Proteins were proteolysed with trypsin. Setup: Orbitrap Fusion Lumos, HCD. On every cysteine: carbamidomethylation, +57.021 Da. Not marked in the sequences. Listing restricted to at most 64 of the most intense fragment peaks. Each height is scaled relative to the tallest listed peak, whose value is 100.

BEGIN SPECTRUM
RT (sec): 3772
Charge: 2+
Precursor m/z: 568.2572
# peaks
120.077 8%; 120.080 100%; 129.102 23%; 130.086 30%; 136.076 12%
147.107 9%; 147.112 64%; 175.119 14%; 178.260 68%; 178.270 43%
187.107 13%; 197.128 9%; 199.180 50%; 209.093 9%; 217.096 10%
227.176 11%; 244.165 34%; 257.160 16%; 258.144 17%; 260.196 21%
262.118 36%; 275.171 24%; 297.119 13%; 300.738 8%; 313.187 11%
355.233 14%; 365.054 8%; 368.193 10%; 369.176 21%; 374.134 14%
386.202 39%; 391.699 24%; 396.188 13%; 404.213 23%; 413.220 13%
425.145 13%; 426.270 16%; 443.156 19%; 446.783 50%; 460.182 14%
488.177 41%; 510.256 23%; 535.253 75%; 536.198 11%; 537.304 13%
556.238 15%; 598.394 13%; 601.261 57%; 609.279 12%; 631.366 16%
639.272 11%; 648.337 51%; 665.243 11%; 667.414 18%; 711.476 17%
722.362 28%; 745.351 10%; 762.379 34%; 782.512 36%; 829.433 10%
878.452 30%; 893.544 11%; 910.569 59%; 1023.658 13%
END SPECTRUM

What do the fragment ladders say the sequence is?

With m/z 568.2572 and charge 2+, the precursor has a neutral mass of 1134.500 Da.

y series (read from the C-terminus; start 19.018, water plus a proton):
y1 147.112: +128.094 = K
y2 275.171: +128.059 = Q
y3 404.213: +129.042 = E
y4 535.253: +131.040 = M
y5 648.337: +113.084 = L/I
y6 762.379: +114.042 = N
Last y -> MH+ (whole peptide): 373.13 = an open gap

b-ion series, N-terminus onward, starting at 1.007 (a proton):
b(n) 374.134: +373.127 = an open gap
b(n) 488.177: +114.043 = N
b(n) 601.261: +113.084 = L/I

Putting the steps together: <373.127>NLMEQK. This is not a full sequence. L stands for leucine or isoleucine, which have the same mass.

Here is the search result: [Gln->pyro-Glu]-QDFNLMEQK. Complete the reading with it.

373.127: [Gln->pyro-Glu]-QDF, 373.127 by calculation
Total: 1134.502 Da calculated, 1134.500 Da from the precursor.

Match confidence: almost certain
What each peak is:
120.080: imm(F)
129.102: y1-H2O+
130.086: y1-NH3+
147.112: y1+
257.160: y2-H2O+
258.144: y2-NH3+
275.171: y2+
374.134: b3+
386.202: y3-H2O+
404.213: y3+
460.182: a4+
488.177: b4+
535.253: y4+
601.261: b5+
648.337: y5+
745.351: y6-NH3+
762.379: y6+
Likely interfering peptide: ILQAIQLLPK [z=2] - b2+ 227.176, y2+ 244.165, b3+ 355.233, b4+ 426.270, y5+ 598.394, b6+ 667.414, y6+ 711.476, y7+ 782.512, y8+ 910.569, y9+ 1023.658